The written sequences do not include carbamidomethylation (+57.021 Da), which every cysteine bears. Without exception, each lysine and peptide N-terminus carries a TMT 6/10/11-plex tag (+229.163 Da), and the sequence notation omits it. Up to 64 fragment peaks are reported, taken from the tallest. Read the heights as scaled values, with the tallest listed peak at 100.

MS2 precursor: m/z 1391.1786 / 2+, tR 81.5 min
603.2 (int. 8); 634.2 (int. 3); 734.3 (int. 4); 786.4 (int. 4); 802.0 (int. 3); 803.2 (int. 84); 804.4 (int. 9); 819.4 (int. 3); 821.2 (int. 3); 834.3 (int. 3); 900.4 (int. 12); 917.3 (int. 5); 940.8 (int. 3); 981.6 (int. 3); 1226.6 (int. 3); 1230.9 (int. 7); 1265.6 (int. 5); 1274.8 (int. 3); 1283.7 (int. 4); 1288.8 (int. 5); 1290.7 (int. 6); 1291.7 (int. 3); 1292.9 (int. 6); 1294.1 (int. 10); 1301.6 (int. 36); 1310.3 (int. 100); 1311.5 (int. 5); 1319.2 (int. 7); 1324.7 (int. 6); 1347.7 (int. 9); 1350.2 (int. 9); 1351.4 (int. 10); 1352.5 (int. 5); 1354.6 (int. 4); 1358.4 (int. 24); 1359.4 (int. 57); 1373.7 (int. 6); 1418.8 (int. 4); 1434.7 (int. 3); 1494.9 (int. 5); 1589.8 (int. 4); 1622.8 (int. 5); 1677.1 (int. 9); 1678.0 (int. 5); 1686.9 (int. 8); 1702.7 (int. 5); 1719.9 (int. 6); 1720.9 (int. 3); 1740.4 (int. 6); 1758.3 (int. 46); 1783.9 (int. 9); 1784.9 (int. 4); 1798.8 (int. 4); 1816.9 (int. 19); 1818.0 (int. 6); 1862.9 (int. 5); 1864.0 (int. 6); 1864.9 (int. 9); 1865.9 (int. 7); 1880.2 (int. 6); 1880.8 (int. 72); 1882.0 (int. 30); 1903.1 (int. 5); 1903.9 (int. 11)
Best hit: QMNMS(ph)PPPGNAGPVIM(ox)SIEEK
Reliability: 0.90
Matched intensity: 37%
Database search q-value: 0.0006
Order taken from the database: Q1-N3, P8-N10, P13-I15, S17-I18, E19-K21
Matched peaks: 603.2 (b3), 634.2 (y3), 734.3 (b4), 803.2 (b5-H3PO4), 804.4 (b5-H3PO4+i), 834.3 (y5), 900.4 (b6-H3PO4), 981.6 (y6), 1265.6 (b10-H3PO4), 1290.7 (y9), 1291.7 (y9+i), 1347.7 (y10), 1418.8 (y11), 1434.7 (b11), 1686.9 (y14), 1702.7 (b15-H3PO4), 1783.9 (y15), 1784.9 (y15+i), 1862.9 (y16-H2O), 1880.8 (y16), 1882.0 (y16+i)

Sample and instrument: The sample under study is from Homo sapiens. Conditions of this sample: strain: HEK293T; material: cells; extract: phosphopeptide enrichment (Fe-NTA); fraction: 6. The digesting enzyme was trypsin. Setup: Orbitrap Fusion Lumos, CID. Low-resolution MS/MS; allow 0.5 m/z on fragment masses.